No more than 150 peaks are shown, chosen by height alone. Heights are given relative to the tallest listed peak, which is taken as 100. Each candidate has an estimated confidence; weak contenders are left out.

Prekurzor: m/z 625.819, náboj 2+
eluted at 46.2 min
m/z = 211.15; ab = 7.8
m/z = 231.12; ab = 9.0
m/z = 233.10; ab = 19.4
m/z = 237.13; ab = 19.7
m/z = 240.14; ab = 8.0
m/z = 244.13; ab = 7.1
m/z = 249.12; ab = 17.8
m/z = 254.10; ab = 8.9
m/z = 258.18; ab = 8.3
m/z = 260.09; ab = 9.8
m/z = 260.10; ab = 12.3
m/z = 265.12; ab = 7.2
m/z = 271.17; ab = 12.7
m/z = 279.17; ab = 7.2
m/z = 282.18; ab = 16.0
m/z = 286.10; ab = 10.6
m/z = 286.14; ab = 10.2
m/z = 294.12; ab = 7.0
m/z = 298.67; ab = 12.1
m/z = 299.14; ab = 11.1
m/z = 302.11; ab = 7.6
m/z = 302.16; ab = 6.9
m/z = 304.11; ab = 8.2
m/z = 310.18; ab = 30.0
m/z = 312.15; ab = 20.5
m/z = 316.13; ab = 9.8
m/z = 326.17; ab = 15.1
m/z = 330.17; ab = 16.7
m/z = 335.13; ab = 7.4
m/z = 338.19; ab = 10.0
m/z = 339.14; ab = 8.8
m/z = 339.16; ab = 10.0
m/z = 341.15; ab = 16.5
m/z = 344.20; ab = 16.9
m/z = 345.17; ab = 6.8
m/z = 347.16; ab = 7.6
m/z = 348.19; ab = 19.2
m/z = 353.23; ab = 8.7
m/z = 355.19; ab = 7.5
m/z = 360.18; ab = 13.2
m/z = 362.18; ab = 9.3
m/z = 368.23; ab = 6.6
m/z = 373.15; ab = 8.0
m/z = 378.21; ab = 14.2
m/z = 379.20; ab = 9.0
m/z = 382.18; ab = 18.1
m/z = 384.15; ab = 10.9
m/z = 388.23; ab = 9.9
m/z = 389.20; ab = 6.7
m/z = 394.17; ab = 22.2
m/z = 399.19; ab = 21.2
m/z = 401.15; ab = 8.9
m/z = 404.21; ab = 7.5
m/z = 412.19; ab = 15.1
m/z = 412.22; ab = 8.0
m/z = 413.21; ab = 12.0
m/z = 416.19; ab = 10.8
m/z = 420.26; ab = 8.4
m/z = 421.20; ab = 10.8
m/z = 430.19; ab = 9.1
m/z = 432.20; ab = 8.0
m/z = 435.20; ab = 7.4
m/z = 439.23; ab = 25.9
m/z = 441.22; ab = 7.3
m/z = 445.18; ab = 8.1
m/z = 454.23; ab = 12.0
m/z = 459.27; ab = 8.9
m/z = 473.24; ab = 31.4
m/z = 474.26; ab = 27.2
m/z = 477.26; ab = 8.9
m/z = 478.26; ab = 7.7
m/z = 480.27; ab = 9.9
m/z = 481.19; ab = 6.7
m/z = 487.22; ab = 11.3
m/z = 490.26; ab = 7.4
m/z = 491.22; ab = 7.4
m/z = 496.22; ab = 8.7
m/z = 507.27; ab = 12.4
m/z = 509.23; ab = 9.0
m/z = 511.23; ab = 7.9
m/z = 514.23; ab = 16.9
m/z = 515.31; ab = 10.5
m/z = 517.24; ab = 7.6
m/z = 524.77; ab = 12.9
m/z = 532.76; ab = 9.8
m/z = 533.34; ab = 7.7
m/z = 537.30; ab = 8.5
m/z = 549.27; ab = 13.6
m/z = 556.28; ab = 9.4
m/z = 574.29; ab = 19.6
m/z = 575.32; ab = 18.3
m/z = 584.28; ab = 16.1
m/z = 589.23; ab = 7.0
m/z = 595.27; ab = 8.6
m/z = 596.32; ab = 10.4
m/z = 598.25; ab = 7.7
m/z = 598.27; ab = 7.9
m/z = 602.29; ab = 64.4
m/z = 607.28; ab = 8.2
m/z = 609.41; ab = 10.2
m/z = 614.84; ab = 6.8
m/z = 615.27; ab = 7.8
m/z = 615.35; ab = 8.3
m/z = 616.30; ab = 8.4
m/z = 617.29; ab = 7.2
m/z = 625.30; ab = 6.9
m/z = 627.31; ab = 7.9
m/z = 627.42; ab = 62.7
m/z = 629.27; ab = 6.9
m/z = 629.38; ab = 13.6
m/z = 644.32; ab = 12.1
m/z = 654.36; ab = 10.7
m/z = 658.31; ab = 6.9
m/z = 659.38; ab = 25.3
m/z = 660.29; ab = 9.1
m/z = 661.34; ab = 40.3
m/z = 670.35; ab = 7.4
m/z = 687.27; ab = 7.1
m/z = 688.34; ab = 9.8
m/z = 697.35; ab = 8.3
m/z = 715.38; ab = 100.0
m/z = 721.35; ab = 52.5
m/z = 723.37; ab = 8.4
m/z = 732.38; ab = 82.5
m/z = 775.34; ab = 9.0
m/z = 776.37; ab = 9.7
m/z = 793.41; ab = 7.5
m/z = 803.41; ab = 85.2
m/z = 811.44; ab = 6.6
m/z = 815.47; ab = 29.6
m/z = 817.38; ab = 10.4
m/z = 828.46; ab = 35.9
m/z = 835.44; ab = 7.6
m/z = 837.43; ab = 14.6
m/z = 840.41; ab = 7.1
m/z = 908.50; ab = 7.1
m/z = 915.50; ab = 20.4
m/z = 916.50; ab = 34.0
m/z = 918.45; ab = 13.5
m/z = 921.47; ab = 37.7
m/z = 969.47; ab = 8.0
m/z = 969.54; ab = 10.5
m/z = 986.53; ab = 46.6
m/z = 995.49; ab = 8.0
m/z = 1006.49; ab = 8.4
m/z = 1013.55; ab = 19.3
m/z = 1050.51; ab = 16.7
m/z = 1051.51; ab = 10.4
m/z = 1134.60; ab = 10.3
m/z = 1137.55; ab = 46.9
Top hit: LSESIFTYYK (99%)
Modified residues: none; Calculated mass: 1249.6231 Da; Bond coverage: 7 of 9; Precursor neutral mass: 1249.623 Da; Stretches of unproven order: S4-I5, Y9-K10
Peak identities:
m/z 310.18: y2
m/z 473.24: y3
m/z 574.29: y4
m/z 721.35: y5
m/z 921.47: y7
m/z 1050.51: y8
m/z 1137.55: y9
m/z 556.28: y4-H2O
m/z 312.15: b3-H2O
m/z 399.19: b4-H2O
m/z 1051.51: y8 M+1

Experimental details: Organism of origin: Arabidopsis thaliana. Sample conditions: extract: IgG bead affinity purification, in-gel tryptic digest. Digestion: trypsin. Instrument used: maXis.